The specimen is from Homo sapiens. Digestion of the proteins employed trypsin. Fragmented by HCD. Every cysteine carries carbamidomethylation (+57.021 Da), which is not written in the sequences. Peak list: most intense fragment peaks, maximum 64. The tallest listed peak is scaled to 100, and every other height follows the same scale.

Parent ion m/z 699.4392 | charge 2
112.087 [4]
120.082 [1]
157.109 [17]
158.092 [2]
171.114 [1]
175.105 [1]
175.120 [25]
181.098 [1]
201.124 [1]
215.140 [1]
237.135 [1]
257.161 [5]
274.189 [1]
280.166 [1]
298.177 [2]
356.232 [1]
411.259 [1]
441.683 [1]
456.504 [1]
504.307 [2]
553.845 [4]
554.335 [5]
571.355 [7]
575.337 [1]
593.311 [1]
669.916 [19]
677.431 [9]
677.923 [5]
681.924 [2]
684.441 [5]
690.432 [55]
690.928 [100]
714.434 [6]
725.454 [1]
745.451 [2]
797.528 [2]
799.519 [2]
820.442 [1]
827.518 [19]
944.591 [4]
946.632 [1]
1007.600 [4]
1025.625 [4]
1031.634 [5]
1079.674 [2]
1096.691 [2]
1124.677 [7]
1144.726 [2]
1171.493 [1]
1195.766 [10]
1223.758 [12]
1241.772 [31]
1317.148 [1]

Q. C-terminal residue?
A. Arginine, written R.

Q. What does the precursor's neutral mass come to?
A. Applying (m/z − 1.00728) × 2 yields 1396.864 Da.

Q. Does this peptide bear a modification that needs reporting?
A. Negative.

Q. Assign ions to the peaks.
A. 112.087: imm(R-NH3) | 120.082: imm(F) | 157.109: y1-H2O | 158.092: y1-NH3 | 175.120: y1 | 201.124: LS internal | 237.135: b2-NH3 | 257.161: y2-NH3 | 274.189: y2 | 280.166: PLS-H2O internal | 298.177: PLS internal | 356.232: y3-NH3 | 504.307: b9-H2O^2+ | 553.845: b10-H2O^2+ | 554.335: y5-NH3 | 571.355: y5 | 684.441: y6 | 690.432: precursor-H2O^2+ | 690.928: precursor-NH3^2+ | 714.434: b6 | 797.528: y7 | 799.519: a7 | 827.518: b7 | 944.591: y8 | 1007.600: b9-H2O | 1025.625: b9 | 1031.634: y9 | 1096.691: a10 | 1124.677: b10 | 1144.726: y10 | 1195.766: a11 | 1223.758: b11 | 1241.772: y11

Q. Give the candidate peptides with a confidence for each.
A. RPLSFLLPTVVR
Match probability: 99%

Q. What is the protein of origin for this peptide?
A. Glutathione hydrolase 7 (GGT7, Q9UJ14), residues 538 to 549.

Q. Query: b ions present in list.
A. b6, b7, b9, b10 and b11.